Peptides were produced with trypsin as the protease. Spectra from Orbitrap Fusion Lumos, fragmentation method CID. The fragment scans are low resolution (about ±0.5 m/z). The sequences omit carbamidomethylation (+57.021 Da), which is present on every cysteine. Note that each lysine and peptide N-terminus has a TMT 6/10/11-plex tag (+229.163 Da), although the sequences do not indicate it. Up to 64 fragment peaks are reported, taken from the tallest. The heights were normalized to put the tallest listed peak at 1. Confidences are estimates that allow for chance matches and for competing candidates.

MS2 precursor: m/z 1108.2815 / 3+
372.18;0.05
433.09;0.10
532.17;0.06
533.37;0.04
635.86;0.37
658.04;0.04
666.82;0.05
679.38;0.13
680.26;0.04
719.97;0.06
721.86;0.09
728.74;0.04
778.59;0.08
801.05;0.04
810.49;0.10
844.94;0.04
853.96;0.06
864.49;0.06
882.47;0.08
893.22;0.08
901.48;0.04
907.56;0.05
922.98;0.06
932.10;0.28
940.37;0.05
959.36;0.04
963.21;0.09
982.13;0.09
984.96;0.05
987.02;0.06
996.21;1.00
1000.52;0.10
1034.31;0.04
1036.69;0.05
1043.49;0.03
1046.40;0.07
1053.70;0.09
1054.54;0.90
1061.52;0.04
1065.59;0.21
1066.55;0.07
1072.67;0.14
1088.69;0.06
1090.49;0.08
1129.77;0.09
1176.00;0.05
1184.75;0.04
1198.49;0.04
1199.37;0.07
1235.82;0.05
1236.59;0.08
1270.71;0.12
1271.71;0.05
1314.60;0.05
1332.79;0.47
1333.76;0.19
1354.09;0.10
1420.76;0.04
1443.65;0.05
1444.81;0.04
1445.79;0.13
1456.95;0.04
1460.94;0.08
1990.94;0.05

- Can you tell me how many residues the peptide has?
  A total of 26 residues.

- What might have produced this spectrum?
  KYGGPPPDSVYSGVQPGIGTEVFVGK, 99%

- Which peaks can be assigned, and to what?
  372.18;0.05 ?
433.09;0.10 b_4(2+) or y_2
532.17;0.06 ?
533.37;0.04 ?
635.86;0.37 b_8(2+)
658.04;0.04 ?
666.82;0.05 y_11(2+)
679.38;0.13 y_4
680.26;0.04 y_4 isotope
719.97;0.06 ?
721.86;0.09 ?
728.74;0.04 ?
778.59;0.08 y_5
801.05;0.04 ?
810.49;0.10 b_11(2+)
844.94;0.04 ?
853.96;0.06 b_12(2+)
864.49;0.06 b_4
882.47;0.08 b_13(2+)
893.22;0.08 ?
901.48;0.04 ?
907.56;0.05 y_6
922.98;0.06 b_14-18(2+)
932.10;0.28 b_14(2+)
940.37;0.05 ?
959.36;0.04 ?
963.21;0.09 ?
982.13;0.09 ?
984.96;0.05 ?
987.02;0.06 b_15-18(2+)
996.21;1.00 b_15(2+)
1000.52;0.10 ?
1034.31;0.04 ?
1036.69;0.05 ?
1043.49;0.03 ?
1046.40;0.07 ?
1053.70;0.09 ?
1054.54;0.90 ?
1061.52;0.04 ?
1065.59;0.21 y_8
1066.55;0.07 y_8 isotope
1072.67;0.14 ?
1088.69;0.06 ?
1090.49;0.08 ?
1129.77;0.09 b_18(2+)
1176.00;0.05 ?
1184.75;0.04 ?
1198.49;0.04 ?
1199.37;0.07 ?
1235.82;0.05 y_10
1236.59;0.08 ?
1270.71;0.12 b_8
1271.71;0.05 b_8 isotope
1314.60;0.05 ?
1332.79;0.47 y_11
1333.76;0.19 y_11 isotope
1354.09;0.10 ?
1420.76;0.04 ?
1443.65;0.05 ?
1444.81;0.04 ?
1445.79;0.13 b_24(2+)
1456.95;0.04 b_10
1460.94;0.08 y_12
1990.94;0.05 b_15

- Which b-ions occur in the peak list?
  b4, b8, b10, b11, b12, b13, b14, b15, b18 and b24.

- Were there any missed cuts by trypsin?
  No cut occurred after K1, so the count is 1.

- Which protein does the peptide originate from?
  Heterogeneous nuclear ribonucleoprotein R (HNRNPR, O43390), residues 146 to 171.

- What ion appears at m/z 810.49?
  The peak at m/z 810.49 comes from b_11(2+), that is, the first 11 residues (KYGGPPPDSVY), charge 2+.